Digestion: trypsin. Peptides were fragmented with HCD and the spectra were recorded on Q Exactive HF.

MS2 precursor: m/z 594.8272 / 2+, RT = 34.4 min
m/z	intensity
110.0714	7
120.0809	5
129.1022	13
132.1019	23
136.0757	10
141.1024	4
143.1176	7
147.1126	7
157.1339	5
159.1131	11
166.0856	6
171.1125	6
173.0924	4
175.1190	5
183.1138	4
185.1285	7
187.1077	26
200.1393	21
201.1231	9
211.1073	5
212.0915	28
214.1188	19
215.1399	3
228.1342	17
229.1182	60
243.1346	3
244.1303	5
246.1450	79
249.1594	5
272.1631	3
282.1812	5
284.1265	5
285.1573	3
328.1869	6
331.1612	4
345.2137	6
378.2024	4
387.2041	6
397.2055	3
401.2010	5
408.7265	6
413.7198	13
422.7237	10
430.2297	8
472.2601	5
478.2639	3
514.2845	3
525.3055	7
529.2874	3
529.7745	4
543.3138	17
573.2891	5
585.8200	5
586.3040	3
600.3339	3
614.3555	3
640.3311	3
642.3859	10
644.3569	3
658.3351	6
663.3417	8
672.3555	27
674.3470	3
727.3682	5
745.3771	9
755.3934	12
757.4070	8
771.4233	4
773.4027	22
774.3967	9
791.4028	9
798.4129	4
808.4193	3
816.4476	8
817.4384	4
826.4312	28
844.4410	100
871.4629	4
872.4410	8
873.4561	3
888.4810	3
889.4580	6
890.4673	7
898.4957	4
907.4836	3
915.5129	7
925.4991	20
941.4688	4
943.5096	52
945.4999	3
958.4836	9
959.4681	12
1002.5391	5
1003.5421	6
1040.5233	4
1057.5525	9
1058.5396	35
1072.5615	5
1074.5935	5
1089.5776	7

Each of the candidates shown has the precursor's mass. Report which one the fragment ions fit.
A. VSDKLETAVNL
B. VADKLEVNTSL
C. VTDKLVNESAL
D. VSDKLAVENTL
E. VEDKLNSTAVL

A - VSDKLETAVNL. b and y ions that find a matching peak: 17 for A, 5 for B, 5 for C, 10 for D and 6 for E.

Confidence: firm, 99%
Labelled peaks: 132.10 is y1 | 246.15 is y2 | 345.21 is y3 | 1002.54 is y9 | 1089.58 is y10 | 187.11 is b2 | 430.23 is b4 | 543.31 is b5 | 272.16 is b5²⁺ | 672.36 is b6 | 773.40 is b7 | 387.20 is b7²⁺ | 844.44 is b8 | 422.72 is b8²⁺ | 943.51 is b9 | 472.26 is b9²⁺ | 1057.55 is b10 | 228.13 is y2-H2O | 229.12 is y2-NH3 | 328.19 is y3-NH3 | 1072.56 is y10-NH3 | 284.13 is b3-H2O | 525.31 is b5-H2O | 755.39 is b7-H2O | 378.20 is b7-H2O²⁺ | 826.43 is b8-H2O | 413.72 is b8-H2O²⁺ | 925.50 is b9-H2O | 1040.52 is b10-NH3 | 159.11 is a2 | 644.36 is a6 | 816.45 is a8 | 915.51 is a9 | 585.82 is p-H2O²⁺ | 143.12 is int. AV-CO | 171.11 is int. AV | 173.09 is int. TA | 214.12 is int. VN | 215.14 is int. LE-CO | 243.13 is int. LE | 244.13 is int. DK | 285.16 is int. AVN | 331.16 is int. SDK | 401.20 is int. ETAV | 1003.54 is y9 M+1